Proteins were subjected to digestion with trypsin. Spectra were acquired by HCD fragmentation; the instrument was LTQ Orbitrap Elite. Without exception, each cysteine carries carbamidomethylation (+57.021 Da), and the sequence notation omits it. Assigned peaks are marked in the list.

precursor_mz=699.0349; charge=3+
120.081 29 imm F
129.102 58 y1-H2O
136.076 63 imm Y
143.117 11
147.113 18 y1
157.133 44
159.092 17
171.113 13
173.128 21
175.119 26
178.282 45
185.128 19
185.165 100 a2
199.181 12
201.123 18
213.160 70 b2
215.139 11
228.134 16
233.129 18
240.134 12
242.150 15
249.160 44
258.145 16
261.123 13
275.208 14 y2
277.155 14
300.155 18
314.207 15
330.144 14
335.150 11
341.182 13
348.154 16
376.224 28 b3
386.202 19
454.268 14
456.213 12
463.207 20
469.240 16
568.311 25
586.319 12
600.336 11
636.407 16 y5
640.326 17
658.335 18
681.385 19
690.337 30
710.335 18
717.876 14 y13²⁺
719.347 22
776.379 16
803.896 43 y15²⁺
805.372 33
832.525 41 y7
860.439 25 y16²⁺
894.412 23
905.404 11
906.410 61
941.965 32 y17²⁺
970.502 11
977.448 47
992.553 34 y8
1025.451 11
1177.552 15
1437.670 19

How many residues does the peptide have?
19 residues in total.

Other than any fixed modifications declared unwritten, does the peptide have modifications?
No, nothing to report.

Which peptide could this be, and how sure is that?
IVYIGDGGNDVCPVTFLKK (0.99)

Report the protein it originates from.
Pyridoxal phosphate phosphatase PHOSPHO2 (Phospho2, Q9D9M5), residues 174 to 192.

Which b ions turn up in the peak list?
b2 and b3.

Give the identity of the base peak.
Ion: a2. m/z: 185.165. Corresponds to the first 2 residues (IV), charge 1+, minus CO.

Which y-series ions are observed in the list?
y1, y2, y5, y7, y8, y13, y15, y16 and y17.